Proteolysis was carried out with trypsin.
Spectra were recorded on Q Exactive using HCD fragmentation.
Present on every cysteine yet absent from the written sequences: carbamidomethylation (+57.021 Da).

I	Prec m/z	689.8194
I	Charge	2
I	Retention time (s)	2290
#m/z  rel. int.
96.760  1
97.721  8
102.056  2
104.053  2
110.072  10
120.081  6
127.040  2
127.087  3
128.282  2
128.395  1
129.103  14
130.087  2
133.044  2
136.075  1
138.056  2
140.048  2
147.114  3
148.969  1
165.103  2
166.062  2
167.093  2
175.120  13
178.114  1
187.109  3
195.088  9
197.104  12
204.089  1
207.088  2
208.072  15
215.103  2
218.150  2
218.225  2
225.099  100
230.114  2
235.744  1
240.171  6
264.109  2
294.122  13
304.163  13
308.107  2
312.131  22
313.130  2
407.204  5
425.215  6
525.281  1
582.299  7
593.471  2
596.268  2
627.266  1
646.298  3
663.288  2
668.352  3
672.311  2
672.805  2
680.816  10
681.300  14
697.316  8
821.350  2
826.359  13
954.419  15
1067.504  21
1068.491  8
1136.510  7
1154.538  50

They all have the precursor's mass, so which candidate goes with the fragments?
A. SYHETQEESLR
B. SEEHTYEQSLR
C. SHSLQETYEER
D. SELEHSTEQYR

Selected: C, SHSLQETYEER. Matched b and y ions stand at 2 for A, 2 for B, 12 for C and 3 for D.

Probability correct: 0.99
Explained peaks: y1 (175.120), y2 (304.163), y4 (596.268), y5 (697.316), y6 (826.359), y7 (954.419), y8 (1067.504), y9 (1154.538), y10(2+) (646.298), b2 (225.099), b3 (312.131), b4 (425.215), b2-H2O (207.088), b3-H2O (294.122), b4-H2O (407.204), a2 (197.104), precursor-H2O(2+) (680.816), precursor-NH3(2+) (681.300), immonium E (102.056), immonium H (110.072), immonium Y (136.075)